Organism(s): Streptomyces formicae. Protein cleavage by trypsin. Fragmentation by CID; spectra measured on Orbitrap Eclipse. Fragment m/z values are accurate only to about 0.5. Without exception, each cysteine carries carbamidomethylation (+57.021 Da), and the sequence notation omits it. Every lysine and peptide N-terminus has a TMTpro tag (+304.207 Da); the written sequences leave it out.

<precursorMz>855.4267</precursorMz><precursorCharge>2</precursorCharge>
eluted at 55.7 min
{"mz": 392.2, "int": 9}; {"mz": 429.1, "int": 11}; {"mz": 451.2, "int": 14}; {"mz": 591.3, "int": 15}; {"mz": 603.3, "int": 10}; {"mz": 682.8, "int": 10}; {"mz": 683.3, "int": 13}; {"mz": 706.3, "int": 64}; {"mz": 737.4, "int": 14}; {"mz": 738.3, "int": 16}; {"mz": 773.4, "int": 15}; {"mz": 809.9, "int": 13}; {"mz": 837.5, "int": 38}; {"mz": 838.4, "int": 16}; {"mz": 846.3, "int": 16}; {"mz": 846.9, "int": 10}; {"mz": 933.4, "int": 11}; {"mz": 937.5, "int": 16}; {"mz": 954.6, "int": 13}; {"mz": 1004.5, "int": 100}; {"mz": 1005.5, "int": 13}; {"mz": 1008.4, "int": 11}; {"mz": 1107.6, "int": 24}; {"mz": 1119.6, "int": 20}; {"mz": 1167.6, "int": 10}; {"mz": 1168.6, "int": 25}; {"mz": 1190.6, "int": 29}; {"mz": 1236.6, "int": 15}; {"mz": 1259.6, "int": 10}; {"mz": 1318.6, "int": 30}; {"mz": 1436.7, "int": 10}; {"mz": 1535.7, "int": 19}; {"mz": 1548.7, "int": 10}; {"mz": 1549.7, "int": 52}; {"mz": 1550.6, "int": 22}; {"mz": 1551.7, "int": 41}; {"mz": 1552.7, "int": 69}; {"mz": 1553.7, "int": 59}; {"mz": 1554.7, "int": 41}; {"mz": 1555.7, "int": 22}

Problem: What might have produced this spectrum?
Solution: {"SGAADACAVEEAVR": 0.99}

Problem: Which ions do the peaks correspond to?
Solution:
  1004.5 y9
  706.3 b5
  1318.6 y13
  1190.6 y11
  1107.6 b9
  1119.6 y10
  1535.7 b13
  937.5 b7
  846.3 prec-H2O^2
  773.4 y7
  591.3 b4
  1236.6 b10
  1005.5 y9 iso1
  933.4 y8
  1008.4 b8
  603.3 y5
  1436.7 b12
  392.2 b1

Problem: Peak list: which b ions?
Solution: b1, b4, b5, b7, b8, b9, b10, b12 and b13.

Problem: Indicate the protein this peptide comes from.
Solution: C1 regulatory protein (KY5_2954, A0A291Q8L7), residues 182 to 195.

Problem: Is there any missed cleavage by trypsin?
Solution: Missed sites: 0.